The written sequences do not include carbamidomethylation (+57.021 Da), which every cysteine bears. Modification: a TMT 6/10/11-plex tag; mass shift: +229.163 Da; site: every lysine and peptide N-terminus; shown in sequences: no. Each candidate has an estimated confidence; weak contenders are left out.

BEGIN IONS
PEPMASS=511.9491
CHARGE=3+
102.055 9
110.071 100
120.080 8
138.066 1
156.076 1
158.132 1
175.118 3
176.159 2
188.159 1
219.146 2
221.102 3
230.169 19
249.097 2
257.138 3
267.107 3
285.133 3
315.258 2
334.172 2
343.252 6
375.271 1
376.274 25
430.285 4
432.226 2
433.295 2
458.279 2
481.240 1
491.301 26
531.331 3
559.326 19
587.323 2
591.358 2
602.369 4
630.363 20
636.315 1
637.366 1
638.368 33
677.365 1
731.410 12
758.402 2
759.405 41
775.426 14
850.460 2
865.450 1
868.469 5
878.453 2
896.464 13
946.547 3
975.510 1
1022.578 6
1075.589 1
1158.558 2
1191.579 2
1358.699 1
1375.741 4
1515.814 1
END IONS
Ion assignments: y1 = 376.274, y2 = 491.301, y3 = 638.368, y4 = 775.426, y6 = 975.510, y8 = 1191.579, b1 = 343.252, b2 = 430.285, b3 = 559.326, b4 = 630.363, b5 = 759.405, b6 = 896.464, b8 = 1158.558, y4-NH3 = 758.402, b6-H2O = 878.453, a1 = 315.258, a3 = 531.331, a4 = 602.369, a5 = 731.410, a6 = 868.469, internal-EH-H2O = 249.097, internal-HF-CO = 257.138, internal-EH = 267.107, internal-HF = 285.133, immonium E = 102.055, immonium H = 110.071, immonium F = 120.080, cleaved tag = 230.169
Likeliest peptide: LSEAEHFDK (prob. 99%)
Molecular formula: C63[13C]8H110N14[15N]2O21; Calculated monoisotopic mass: 1532.8241 Da; Error: +0.9 ppm; Intensity explained: 88%; Bonds covered: 8 of 8; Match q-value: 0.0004; Observed mass: 1532.825 Da; Order not fixed by the main ion series: none

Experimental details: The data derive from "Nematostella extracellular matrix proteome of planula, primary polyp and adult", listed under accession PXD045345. The sample was obtained from Nematostella vectensis. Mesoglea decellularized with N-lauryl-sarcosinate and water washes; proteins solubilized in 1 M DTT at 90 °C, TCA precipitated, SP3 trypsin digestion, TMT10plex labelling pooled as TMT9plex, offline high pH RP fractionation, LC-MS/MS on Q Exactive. Recorded for this sample: material: decellularized mesoglea (extracellular matrix). The proteins had been digested by trypsin. Tandem mass spectra were obtained on Q Exactive.